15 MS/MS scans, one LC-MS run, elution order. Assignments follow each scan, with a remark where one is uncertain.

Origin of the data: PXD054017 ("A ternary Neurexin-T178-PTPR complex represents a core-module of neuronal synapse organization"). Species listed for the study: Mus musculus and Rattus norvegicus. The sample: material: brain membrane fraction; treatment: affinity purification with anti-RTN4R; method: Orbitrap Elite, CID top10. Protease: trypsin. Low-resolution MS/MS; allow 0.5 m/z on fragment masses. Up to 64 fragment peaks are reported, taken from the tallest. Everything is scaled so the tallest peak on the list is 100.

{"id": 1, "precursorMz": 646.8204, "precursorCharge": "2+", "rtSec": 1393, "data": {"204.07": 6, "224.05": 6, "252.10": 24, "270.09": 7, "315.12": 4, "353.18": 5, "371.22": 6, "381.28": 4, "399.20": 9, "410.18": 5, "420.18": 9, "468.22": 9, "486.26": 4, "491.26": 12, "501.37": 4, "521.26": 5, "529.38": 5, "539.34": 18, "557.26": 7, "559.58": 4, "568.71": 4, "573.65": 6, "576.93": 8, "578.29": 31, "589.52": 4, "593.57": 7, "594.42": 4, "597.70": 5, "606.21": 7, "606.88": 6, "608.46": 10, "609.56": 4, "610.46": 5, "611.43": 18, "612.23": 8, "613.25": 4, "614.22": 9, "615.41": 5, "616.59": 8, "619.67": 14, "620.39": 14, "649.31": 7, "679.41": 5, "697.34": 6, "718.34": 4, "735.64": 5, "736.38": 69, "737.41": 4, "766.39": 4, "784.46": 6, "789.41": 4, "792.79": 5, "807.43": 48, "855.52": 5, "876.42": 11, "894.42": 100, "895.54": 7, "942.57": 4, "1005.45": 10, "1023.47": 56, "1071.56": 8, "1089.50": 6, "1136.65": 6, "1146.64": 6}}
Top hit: [Formyl]-KLESASASASEGK
Match probability: 85%
Next best: K[Formyl]LESASASASEGK (prob. 5%)
Theoretical neutral mass: 1291.6256 Da; Mass error: +0.5 ppm; Explained intensity: 71%
Ions assigned under the best match: 204.07 -> y2+, 252.10 -> b2-H2O+, 315.12 -> y3-H2O+, 371.22 -> a3+, 381.28 -> b3-H2O+, 399.20 -> b3+, 420.18 -> y4+, 468.22 -> b4-H2O+, 486.26 -> b4+, 491.26 -> y5+, 529.38 -> a5+, 539.34 -> b5-H2O+, 557.26 -> b5+, 578.29 -> y6+, 649.31 -> y7+, 697.34 -> b7-H2O+, 718.34 -> y8-H2O+, 736.38 -> y8+, 737.41 -> y8+ M+1, 784.46 -> b8-H2O+, 789.41 -> y9-H2O+, 807.43 -> y9+, 855.52 -> b9-H2O+, 876.42 -> y10-H2O+, 894.42 -> y10+, 895.54 -> y10+ M+1, 1005.45 -> y11-H2O+, 1023.47 -> y11+, 1071.56 -> b11-H2O+, 1089.50 -> b11+, 1136.65 -> y12+, 1146.64 -> b12+

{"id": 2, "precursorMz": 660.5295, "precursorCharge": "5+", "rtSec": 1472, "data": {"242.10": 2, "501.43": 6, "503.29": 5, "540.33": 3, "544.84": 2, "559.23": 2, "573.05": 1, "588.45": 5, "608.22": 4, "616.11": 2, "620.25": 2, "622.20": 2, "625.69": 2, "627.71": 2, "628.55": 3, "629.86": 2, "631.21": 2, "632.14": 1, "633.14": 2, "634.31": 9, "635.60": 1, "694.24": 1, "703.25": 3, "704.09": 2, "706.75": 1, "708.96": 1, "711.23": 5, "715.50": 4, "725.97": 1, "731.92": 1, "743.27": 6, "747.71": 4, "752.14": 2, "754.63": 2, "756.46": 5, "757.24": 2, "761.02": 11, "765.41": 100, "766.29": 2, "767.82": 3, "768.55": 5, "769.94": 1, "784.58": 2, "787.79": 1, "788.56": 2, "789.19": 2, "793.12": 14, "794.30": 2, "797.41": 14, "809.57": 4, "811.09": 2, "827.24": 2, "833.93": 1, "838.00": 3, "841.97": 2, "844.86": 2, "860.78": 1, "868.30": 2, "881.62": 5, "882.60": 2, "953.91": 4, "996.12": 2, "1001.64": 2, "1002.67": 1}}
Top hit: IQAQQQATKPSKEVSGPN[Deamidated]ETSSPGSEKPSGSR
Match probability: 55%
Next best: IQAQ[Deamidated]QQATKPSKEVSGPNETSSPGSEKPSGSR (prob. 10%); IQAQQ[Deamidated]QATKPSKEVSGPNETSSPGSEKPSGSR (prob. 10%); IQAQQQ[Deamidated]ATKPSKEVSGPNETSSPGSEKPSGSR (prob. 10%)
Ions assigned under the best match: 501.43 -> y10++, 503.29 -> y5+, 631.21 -> y6+, 632.14 -> y6+ M+1, 761.02 -> y15++ or b22-H2O+++, 768.55 -> b7+, 793.12 -> b23-H2O+++, 809.57 -> y16++, 838.00 -> y17++

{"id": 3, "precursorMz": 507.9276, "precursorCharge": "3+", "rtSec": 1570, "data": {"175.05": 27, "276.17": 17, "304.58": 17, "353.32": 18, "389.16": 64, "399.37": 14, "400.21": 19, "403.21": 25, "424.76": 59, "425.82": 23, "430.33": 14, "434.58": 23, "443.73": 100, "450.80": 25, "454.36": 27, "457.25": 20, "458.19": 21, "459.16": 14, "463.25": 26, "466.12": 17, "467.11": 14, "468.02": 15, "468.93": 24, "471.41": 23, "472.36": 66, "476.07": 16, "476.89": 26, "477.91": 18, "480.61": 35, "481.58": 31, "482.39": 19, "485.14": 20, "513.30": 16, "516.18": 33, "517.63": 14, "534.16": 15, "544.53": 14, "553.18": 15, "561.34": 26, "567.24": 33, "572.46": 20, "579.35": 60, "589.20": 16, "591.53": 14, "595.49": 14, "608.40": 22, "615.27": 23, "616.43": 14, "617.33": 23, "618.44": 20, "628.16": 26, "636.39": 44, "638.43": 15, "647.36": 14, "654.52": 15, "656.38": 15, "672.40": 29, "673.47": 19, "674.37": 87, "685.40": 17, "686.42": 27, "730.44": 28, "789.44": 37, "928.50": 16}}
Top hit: HKEAIGPDGEVVN[Deamidated]R
Match probability: 98%
Next best: none found
Theoretical neutral mass: 1520.7583 Da; Mass error: +1.7 ppm; Explained intensity: 39%
Ions assigned: 175.05 -> y1+, 389.16 -> y3+, 424.76 -> b8++, 443.73 -> y8++, 472.36 -> y9++, 561.34 -> b5-H2O+, 567.24 -> b11++, 579.35 -> b5+, 617.33 -> y5+, 636.39 -> b6+, 656.38 -> y6-H2O+, 674.37 -> y6+, 789.44 -> y7+

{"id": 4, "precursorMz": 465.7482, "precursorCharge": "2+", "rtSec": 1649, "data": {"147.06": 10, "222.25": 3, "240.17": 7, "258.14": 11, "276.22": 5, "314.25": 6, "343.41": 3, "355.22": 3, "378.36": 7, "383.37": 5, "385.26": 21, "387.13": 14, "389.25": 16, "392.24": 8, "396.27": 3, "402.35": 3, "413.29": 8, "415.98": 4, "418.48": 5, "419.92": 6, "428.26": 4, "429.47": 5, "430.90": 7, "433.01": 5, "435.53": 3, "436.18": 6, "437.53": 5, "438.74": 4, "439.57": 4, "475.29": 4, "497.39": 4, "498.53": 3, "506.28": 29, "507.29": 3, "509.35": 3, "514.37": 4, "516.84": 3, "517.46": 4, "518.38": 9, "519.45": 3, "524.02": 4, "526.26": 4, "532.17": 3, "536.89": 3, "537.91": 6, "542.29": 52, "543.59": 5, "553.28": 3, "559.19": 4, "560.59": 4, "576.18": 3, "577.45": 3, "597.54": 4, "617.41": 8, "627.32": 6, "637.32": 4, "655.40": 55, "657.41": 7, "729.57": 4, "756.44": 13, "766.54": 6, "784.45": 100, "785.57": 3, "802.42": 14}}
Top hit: [Formyl]-ERVELEK
Match probability: 85%
Next best: none found
Theoretical neutral mass: 929.4818 Da; Mass error: +0.0 ppm; Explained intensity: 59%
Ions assigned: 147.06 -> y1+, 258.14 -> y2-H2O+, 276.22 -> y2+, 314.25 -> b2+, 385.26 -> a3+, 387.13 -> y6++, 389.25 -> y3+, 396.27 -> b3-NH3+, 413.29 -> b3+, 518.38 -> y4+, 519.45 -> y4+ M+1, 542.29 -> b4+, 617.41 -> y5+, 637.32 -> b5-H2O+, 655.40 -> b5+, 756.44 -> y6-NH3+ or a6+, 784.45 -> b6+, 785.57 -> b6+ M+1

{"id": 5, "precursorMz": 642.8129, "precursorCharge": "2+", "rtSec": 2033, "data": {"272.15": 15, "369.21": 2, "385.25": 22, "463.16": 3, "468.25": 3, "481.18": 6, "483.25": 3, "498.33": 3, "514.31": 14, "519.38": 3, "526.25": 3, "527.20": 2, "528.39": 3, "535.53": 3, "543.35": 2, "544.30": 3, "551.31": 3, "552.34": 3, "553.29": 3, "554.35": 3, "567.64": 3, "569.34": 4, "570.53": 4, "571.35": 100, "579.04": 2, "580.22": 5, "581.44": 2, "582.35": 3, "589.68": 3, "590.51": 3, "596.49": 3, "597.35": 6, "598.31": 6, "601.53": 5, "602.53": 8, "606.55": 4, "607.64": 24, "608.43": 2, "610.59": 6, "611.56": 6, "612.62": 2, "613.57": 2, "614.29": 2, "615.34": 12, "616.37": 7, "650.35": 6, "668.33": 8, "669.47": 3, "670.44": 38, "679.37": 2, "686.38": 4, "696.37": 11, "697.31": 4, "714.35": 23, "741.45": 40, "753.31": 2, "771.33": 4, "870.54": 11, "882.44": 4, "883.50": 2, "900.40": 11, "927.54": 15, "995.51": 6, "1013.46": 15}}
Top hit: GGS[Formyl]QGEAVGELPR
Match probability: 50%
Next best: [Formyl]-GGSQGEAVGELPR (prob. 20%)
Ions assigned under the best match: 272.15 -> y2+, 385.25 -> y3+, 514.31 -> y4+, 526.25 -> b6-H2O+, 544.30 -> b6+, 554.35 -> y5-NH3+, 571.35 -> y5+, 597.35 -> b7-H2O+, 615.34 -> b7+, 670.44 -> y6+, 686.38 -> a8+, 696.37 -> b8-H2O+, 714.35 -> b8+, 741.45 -> y7+, 753.31 -> b9-H2O+, 771.33 -> b9+, 870.54 -> y8+, 882.44 -> b10-H2O+, 900.40 -> b10+, 927.54 -> y9+, 995.51 -> b11-H2O+, 1013.46 -> b11+

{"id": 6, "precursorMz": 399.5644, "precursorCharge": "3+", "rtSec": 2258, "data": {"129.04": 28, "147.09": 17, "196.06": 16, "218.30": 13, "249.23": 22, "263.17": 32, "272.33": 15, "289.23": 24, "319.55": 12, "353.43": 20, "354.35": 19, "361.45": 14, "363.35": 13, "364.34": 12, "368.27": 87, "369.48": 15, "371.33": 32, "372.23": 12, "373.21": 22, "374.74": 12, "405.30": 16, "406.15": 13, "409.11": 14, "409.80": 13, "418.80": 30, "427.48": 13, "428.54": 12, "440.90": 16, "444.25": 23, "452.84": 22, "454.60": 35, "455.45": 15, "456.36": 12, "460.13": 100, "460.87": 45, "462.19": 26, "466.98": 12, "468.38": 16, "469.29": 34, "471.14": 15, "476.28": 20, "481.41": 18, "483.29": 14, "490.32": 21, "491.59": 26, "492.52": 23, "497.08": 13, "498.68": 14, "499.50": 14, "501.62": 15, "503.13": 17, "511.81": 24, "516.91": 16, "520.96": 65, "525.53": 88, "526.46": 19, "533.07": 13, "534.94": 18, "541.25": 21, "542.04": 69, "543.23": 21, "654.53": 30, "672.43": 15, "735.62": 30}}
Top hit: [Formyl]-KGFTPLHVAAK
Match probability: 75%
Next best: K[Formyl]GFTPLHVAAK (prob. 10%)
Ions assigned under the best match: 147.09 -> y1+, 218.30 -> y2+, 263.17 -> y5++, 289.23 -> y3+, 368.27 -> y7++, 405.30 -> b7++, 418.80 -> y8++, 454.60 -> b8++, 462.19 -> b4+, 490.32 -> b9++, 520.96 -> y10++, 525.53 -> y5+, 526.46 -> y5+ M+1, 672.43 -> b6+, 735.62 -> y7+

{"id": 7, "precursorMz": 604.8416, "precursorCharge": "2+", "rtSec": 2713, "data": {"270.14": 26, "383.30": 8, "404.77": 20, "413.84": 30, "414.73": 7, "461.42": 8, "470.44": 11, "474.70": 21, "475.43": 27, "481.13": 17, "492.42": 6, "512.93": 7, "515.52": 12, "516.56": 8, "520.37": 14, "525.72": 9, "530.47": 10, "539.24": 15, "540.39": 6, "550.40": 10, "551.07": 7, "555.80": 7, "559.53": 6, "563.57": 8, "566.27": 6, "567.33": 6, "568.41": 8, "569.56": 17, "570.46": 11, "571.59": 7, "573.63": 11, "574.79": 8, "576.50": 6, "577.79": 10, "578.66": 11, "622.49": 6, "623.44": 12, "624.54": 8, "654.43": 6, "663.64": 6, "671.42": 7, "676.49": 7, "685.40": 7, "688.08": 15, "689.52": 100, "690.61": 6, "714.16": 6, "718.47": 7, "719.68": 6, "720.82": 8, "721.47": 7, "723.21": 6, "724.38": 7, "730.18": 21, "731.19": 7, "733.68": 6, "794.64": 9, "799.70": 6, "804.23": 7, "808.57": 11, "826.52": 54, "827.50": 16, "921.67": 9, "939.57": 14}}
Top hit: [Formyl]-IQLHSSQVLR
Match probability: 80%
Next best: none found
Ions assigned: 270.14 -> b2+, 383.30 -> b3+, 413.84 -> y7++, 470.44 -> y8++, 492.42 -> a4+, 515.52 -> y4+, 520.37 -> b4+, 671.42 -> y6-H2O+, 676.49 -> b6-H2O+, 689.52 -> y6+, 690.61 -> y6+ M+1, 826.52 -> y7+, 827.50 -> y7+ M+1, 921.67 -> b8+ or y8-H2O+, 939.57 -> y8+

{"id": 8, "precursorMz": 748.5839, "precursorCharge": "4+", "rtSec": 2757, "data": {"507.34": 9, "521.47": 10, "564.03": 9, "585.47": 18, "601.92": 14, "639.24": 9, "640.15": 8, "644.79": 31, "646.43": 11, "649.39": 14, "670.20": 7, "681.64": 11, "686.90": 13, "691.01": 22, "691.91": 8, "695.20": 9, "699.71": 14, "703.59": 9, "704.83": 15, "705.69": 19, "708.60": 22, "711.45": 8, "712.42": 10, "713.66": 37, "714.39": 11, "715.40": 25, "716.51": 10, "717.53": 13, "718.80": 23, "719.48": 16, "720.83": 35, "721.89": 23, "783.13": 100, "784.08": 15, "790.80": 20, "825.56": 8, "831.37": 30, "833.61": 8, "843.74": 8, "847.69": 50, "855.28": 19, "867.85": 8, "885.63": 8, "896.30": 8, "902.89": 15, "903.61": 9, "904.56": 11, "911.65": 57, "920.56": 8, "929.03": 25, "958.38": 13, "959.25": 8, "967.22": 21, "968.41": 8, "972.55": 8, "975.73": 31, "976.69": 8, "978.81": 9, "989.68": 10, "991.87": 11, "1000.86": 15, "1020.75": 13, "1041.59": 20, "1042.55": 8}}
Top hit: SC[Carbamidomethyl]HGNC[Carbamidomethyl]DPIQQEAGGGETVVTFEDRAR at M+1
Match probability: 90%
Next best: none found
Theoretical neutral mass: 2989.3043 Da; Explained intensity: 37%
Ions assigned: 585.47 -> b10++, 646.43 -> y5+, 649.39 -> b11++, 713.66 -> b12++, 718.80 -> y13++, 720.83 -> y20+++, 783.13 -> y15++, 831.37 -> b7+, 847.69 -> y16++, 911.65 -> y17++, 975.73 -> y18++

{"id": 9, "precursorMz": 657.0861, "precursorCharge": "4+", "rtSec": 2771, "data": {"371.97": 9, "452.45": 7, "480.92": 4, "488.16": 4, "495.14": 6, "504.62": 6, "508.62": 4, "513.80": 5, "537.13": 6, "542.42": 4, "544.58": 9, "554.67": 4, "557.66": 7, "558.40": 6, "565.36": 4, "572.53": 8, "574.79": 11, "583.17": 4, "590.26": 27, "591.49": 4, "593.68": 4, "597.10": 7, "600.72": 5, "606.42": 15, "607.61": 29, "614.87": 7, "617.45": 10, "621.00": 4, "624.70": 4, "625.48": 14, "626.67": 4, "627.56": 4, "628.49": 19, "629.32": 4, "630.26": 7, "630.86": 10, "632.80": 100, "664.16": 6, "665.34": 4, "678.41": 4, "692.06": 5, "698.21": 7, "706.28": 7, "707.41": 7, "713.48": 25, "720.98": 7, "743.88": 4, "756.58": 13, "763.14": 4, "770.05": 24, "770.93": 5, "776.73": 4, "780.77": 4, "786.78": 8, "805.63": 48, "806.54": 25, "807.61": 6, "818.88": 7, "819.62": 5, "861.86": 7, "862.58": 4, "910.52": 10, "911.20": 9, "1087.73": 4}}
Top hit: VAAGHELQPLAIVDQRPSSRASS[Phospho]R
Match probability: 25%
Next best: VAAGHELQPLAIVDQRPSSRAS[Phospho]SR (prob. 25%); VAAGHELQPLAIVDQRPSS[Phospho]RASSR (prob. 25%); VAAGHELQPLAIVDQRPS[Phospho]SRASSR (prob. 20%)
Ions assigned under the best match: 544.58 -> b11++, 558.40 -> y5-H3PO4+, 565.36 -> b6+, 606.42 -> y10++, 607.61 -> y16+++, 628.49 -> b18+++, 632.80 -> p-H3PO4++++, 678.41 -> b7+, 713.48 -> y12++, 720.98 -> y13-H3PO4++, 756.58 -> y14-H3PO4++, 770.05 -> y13++, 805.63 -> y14++, 910.52 -> y16++, 1087.73 -> b11+

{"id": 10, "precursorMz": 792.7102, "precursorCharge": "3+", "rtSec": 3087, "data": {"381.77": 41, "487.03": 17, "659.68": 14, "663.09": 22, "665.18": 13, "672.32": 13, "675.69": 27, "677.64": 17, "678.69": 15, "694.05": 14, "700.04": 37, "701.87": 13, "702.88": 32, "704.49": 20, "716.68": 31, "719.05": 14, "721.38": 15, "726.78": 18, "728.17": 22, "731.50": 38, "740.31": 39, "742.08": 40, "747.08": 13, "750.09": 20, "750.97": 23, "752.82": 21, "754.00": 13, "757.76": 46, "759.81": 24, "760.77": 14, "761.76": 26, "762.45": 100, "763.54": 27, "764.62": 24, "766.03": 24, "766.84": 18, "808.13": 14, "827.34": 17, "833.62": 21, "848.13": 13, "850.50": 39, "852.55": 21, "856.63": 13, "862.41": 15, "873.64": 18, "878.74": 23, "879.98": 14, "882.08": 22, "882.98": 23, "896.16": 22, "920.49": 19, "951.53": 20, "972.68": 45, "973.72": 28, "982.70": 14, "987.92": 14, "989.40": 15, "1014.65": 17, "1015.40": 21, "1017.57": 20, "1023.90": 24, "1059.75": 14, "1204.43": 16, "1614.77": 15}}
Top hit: [Formyl]-HDYVEDSSEGGLSPLPPQPPAR
Match probability: 30%
Next best: none found
Ions assigned: 381.77 -> y7++, 487.03 -> y9++, 659.68 -> b12++, 665.18 -> y6+, 672.32 -> b5+, 694.05 -> b13-H2O++, 702.88 -> b13++, 762.45 -> y7+, 763.54 -> y7+ M+1, 808.13 -> b15++, 856.63 -> b16++, 896.16 -> b17-H2O++, 972.68 -> y9+, 973.72 -> y9+ M+1, 1017.57 -> b19++, 1059.75 -> y10+, 1204.43 -> b11+, 1614.77 -> b15+

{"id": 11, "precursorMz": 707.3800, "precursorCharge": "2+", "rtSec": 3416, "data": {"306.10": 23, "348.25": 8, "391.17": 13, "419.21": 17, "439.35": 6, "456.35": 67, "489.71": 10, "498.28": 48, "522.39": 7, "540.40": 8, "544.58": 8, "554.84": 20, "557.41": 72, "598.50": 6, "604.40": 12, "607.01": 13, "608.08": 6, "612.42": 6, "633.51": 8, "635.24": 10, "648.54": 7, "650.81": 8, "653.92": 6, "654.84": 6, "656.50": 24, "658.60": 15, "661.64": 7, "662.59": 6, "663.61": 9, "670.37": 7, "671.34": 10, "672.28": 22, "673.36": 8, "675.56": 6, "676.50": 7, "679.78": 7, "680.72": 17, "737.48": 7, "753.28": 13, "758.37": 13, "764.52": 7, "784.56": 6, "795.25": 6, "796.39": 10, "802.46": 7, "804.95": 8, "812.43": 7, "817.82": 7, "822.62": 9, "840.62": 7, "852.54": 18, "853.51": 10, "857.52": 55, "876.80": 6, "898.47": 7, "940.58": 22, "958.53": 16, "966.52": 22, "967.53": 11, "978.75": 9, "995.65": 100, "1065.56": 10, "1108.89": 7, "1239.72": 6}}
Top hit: [Formyl]-YNLPNQVTPLAR
Match probability: 85%
Next best: none found
Theoretical neutral mass: 1412.7412 Da; Mass error: +3.0 ppm; Explained intensity: 56%
Ions assigned: 306.10 -> b2+, 391.17 -> a3+, 419.21 -> b3+, 439.35 -> y4-NH3+, 456.35 -> y4+, 498.28 -> b4-H2O+ or y9++, 540.40 -> y5-NH3+, 554.84 -> y10++, 557.41 -> y5+, 612.42 -> b5-H2O+, 656.50 -> y6+, 758.37 -> b6+, 784.56 -> y7+, 857.52 -> b7+, 898.47 -> y8+, 940.58 -> b8-H2O+, 958.53 -> b8+, 995.65 -> y9+, 1239.72 -> b11+

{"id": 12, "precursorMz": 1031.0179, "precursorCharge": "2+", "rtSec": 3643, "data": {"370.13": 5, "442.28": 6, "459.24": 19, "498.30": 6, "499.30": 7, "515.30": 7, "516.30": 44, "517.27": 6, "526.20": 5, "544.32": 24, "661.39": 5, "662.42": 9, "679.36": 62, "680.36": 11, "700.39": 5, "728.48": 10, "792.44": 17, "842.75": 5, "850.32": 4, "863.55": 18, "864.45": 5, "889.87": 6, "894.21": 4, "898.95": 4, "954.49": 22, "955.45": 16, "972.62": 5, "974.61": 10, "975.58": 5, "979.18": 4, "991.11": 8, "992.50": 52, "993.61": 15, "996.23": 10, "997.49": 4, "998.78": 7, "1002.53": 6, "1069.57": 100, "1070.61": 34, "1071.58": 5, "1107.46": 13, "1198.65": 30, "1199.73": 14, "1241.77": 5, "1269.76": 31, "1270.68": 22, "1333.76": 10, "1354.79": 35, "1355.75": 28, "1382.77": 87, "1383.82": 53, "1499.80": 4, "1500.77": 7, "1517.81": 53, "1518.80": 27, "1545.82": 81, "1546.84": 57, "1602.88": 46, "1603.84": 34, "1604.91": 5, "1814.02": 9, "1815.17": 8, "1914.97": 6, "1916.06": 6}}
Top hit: [Formyl]-VFLRPSPEDEAIYGPNTK
Match probability: 85%
Next best: none found
Theoretical neutral mass: 2060.0215 Da; Mass error: -0.1 ppm; Explained intensity: 87%
Ions assigned: 370.13 -> b3-H2O+, 442.28 -> y4-NH3+, 459.24 -> y4+, 498.30 -> y5-H2O+, 499.30 -> y5-NH3+, 516.30 -> y5+, 517.27 -> y5+ M+1, 544.32 -> b4+, 661.39 -> y6-H2O+, 662.42 -> y6-NH3+, 679.36 -> y6+, 680.36 -> y6+ M+1, 700.39 -> a6+, 728.48 -> b6+, 792.44 -> y7+, 863.55 -> y8+, 864.45 -> y8+ M+1, 894.21 -> y16++, 954.49 -> b8+, 955.45 -> b8+ M+1, 974.61 -> y9-H2O+, 992.50 -> y9+, 993.61 -> y9+ M+1, 1069.57 -> b9+, 1070.61 -> b9+ M+1, 1107.46 -> y10+, 1198.65 -> b10+, 1199.73 -> b10+ M+1, 1269.76 -> b11+, 1270.68 -> b11+ M+1, 1333.76 -> y12+, 1382.77 -> b12+, 1383.82 -> b12+ M+1, 1499.80 -> y14-H2O+, 1500.77 -> y14-NH3+, 1517.81 -> y14+, 1518.80 -> y14+ M+1, 1545.82 -> b13+, 1546.84 -> b13+ M+1, 1602.88 -> b14+, 1603.84 -> b14+ M+1, 1814.02 -> b16+, 1815.17 -> b16+ M+1, 1914.97 -> b17+

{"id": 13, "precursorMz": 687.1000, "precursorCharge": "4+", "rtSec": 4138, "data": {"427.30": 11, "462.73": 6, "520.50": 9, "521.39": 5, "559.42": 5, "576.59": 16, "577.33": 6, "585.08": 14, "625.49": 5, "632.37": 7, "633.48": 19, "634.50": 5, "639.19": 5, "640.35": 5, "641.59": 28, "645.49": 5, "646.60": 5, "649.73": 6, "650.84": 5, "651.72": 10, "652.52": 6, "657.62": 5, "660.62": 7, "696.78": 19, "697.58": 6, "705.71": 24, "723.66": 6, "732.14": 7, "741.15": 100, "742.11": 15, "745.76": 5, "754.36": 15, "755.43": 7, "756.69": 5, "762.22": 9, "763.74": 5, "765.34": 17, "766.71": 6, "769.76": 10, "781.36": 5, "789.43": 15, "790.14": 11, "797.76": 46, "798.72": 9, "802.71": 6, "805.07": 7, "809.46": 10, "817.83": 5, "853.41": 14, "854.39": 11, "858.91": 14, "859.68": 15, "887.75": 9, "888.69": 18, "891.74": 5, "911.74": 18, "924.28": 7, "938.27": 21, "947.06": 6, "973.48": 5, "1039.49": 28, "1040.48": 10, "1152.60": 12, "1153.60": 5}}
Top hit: [Formyl]-SNHEEEVADLLAQIQASHITVERK
Match probability: 60%
Next best: S[Formyl]NHEEEVADLLAQIQASHITVERK (prob. 10%)
Ions assigned under the best match: 427.30 -> b7++, 462.73 -> b8++, 520.50 -> b9++, 585.08 -> y10++, 632.37 -> y5+, 633.48 -> b11++, 641.59 -> y11++, 705.71 -> y12++ or b19+++, 741.15 -> y13++, 754.36 -> b6+, 755.43 -> b6+ M+1, 789.43 -> b14++, 797.76 -> y14++, 853.41 -> b7+, 911.74 -> y16++, 938.27 -> y17-H2O++, 947.06 -> y17++, 1039.49 -> b9+, 1040.48 -> b9+ M+1, 1152.60 -> b10+, 1153.60 -> b10+ M+1

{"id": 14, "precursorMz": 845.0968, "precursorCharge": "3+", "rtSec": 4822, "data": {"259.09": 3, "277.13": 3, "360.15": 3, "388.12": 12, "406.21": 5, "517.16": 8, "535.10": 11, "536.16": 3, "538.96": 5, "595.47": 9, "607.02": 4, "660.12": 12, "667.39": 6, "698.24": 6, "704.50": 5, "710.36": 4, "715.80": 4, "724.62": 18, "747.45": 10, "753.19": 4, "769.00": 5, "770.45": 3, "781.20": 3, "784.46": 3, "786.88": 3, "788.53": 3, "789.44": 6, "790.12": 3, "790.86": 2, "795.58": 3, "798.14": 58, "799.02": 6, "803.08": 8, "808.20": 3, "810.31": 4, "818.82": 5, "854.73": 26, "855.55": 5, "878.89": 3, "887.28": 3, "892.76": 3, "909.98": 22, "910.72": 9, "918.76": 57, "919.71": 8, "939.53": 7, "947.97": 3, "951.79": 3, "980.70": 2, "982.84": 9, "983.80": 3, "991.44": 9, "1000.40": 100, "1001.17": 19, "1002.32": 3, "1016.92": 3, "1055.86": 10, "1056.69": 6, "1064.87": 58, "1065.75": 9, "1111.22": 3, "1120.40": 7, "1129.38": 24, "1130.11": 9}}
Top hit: [Formyl]-FTEEYQLFEELGKGAFSVVRR
Match probability: 85%
Next best: none found
Theoretical neutral mass: 2532.2649 Da; Mass error: +1.5 ppm; Explained intensity: 66%
Ions assigned: 259.09 -> b2-H2O+, 277.13 -> b2+, 388.12 -> b3-H2O+, 406.21 -> b3+, 517.16 -> b4-H2O+, 535.10 -> b4+, 536.16 -> b4+ M+1, 538.96 -> y10++, 595.47 -> y11++, 660.12 -> y12++, 698.24 -> b5+, 724.62 -> y13++, 798.14 -> y14++, 854.73 -> y15++, 909.98 -> y16-NH3++ or y16-H2O++, 918.76 -> y16++, 939.53 -> b7+, 1000.40 -> y17++, 1064.87 -> y18++, 1129.38 -> y19++

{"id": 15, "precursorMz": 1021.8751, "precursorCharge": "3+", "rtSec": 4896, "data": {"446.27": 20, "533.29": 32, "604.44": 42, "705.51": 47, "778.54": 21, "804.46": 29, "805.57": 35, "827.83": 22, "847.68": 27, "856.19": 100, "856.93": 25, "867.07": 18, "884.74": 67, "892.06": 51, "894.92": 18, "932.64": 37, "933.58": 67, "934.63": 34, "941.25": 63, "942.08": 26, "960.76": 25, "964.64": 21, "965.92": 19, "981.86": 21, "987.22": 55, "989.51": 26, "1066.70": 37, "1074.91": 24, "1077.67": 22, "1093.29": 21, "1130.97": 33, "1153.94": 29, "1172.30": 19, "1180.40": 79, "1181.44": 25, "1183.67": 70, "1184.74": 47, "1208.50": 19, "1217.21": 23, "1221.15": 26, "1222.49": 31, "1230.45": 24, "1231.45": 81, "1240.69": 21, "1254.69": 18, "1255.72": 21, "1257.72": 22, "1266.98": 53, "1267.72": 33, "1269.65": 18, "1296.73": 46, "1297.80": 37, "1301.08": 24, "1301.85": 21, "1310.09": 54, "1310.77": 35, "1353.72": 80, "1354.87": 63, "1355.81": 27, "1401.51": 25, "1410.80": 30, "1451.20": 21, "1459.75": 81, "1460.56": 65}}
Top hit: VNSEQEH[Carbamidomethyl]FLIVPFGLLYSEVTASSLVK
Match probability: 30%
Next best: VNSEQE[Carbamidomethyl]HFLIVPFGLLYSEVTASSLVK (prob. 15%); VNSE[Carbamidomethyl]QEHFLIVPFGLLYSEVTASSLVK (prob. 15%); [Carbamidomethyl]-VNSEQEHFLIVPFGLLYSEVTASSLVK (prob. 10%)
Ions assigned under the best match: 446.27 -> y4+, 533.29 -> y5+, 604.44 -> y6+, 705.51 -> y7+, 804.46 -> y8+, 827.83 -> b14++, 856.19 -> y16++, 884.74 -> b15++, 933.58 -> y9+, 934.63 -> y9+ M+1, 941.25 -> b16++, 1130.97 -> b19++, 1180.40 -> b20++, 1183.67 -> y11+, 1184.74 -> y11+ M+1, 1254.69 -> b10+, 1296.73 -> y12+, 1297.80 -> y12+ M+1, 1310.09 -> b23++, 1353.72 -> b11+, 1354.87 -> b11+ M+1, 1459.75 -> b26++